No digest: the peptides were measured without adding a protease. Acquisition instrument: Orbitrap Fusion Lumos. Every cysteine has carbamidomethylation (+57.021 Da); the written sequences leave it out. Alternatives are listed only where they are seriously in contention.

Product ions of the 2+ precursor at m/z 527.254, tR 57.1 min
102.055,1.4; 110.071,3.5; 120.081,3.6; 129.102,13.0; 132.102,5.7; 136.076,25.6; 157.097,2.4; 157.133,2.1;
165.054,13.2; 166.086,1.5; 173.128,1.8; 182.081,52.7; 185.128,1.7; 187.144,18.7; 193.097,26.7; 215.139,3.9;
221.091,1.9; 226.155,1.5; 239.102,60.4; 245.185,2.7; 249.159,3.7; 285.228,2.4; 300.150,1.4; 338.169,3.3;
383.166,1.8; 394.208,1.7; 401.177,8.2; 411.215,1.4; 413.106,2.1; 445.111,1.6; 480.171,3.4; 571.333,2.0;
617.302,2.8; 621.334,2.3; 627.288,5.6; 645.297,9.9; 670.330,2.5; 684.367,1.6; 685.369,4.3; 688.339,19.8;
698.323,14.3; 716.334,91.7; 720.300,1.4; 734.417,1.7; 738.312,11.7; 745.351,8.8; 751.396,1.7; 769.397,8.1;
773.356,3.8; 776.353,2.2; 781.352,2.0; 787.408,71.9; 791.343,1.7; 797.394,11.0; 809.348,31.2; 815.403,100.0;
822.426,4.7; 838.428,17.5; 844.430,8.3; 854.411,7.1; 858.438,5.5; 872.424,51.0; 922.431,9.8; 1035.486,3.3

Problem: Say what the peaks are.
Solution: {"b7": 815.403, "b6": 716.334, "a7": 787.408, "y2": 239.102, "y1": 182.081, "b8": 872.424, "Imm-Y": 136.076, "a6": 688.339, "b6-H2O": 698.323, "int(VG-CO)": 129.102, "b7-H2O": 797.394, "b5": 645.297, "a8": 844.430, "b3": 401.177, "b8-H2O": 854.411, "b5-H2O": 627.288, "Imm-F": 120.081, "y3": 338.169, "a5": 617.302, "int(VG)": 157.097, "y2-H2O": 221.091, "b3-H2O": 383.166, "a1": 102.055}

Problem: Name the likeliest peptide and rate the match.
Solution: EDRPFAVGY
ID confidence: high, 99%

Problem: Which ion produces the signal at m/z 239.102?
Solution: The peak at m/z 239.102 belongs to y2, i.e. the last 2 residues (GY), charge 1+.

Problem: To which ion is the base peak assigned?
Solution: m/z 815.403, ion b7, the first 7 residues (EDRPFAV), charge 1+.

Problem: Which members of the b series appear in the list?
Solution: b3, b5, b6, b7 and b8.